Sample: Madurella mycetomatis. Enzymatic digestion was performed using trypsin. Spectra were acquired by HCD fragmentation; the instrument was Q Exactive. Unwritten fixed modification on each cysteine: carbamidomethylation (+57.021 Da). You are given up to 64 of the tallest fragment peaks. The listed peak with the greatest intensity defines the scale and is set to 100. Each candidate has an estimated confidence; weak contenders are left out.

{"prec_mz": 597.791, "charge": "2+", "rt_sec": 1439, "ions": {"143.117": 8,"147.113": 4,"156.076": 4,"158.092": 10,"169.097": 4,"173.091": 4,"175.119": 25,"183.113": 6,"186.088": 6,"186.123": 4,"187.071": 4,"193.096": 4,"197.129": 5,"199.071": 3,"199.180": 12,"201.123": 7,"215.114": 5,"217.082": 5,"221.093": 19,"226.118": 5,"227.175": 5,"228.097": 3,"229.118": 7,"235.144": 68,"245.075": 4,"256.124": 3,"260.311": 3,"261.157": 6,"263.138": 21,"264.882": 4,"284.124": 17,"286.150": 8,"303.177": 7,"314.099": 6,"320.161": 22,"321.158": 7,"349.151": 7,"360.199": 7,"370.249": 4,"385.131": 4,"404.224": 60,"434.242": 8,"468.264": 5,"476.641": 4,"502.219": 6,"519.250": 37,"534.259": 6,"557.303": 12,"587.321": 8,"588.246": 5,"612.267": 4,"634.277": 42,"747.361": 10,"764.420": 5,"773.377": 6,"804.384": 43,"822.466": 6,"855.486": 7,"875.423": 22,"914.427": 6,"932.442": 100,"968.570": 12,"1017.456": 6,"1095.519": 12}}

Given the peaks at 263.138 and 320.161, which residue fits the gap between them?
Peak-to-peak difference 57.023; matches glycine (G), residue mass 57.021.

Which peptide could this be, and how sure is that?
1. VYGAGIDDTAGR	firm

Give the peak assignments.
y1-17 (158.092); TA internal (173.091); y1 (175.119); GAG internal (186.088); YG-28 internal (193.096); DT-18 internal (199.071); ID-28 internal (201.123); y2-17 (215.114); DT internal (217.082); YG internal (221.093); ID internal (229.118); a2 (235.144); b2 (263.138); y3-17 (286.150); y3 (303.177); b3 (320.161); YGAG internal (349.151); y4 (404.224); y5-17 (502.219); y5 (519.250); y6 (634.277); y7 (747.361); y8 (804.384); y9 (875.423); y10-18 (914.427); y10 (932.442)

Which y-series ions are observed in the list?
y1, y3, y4, y5, y6, y7, y8, y9 and y10.

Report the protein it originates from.
Glucan 1,3-beta-glucosidase (MMYC01_205180, A0A175WBL8), residues 361 to 372.

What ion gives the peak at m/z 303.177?
The peak at m/z 303.177 comes from y3, that is, the last 3 residues (AGR), charge 1+.

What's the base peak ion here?
mz=932.442; ion=y10; description=the last 10 residues (GAGIDDTAGR), charge 1+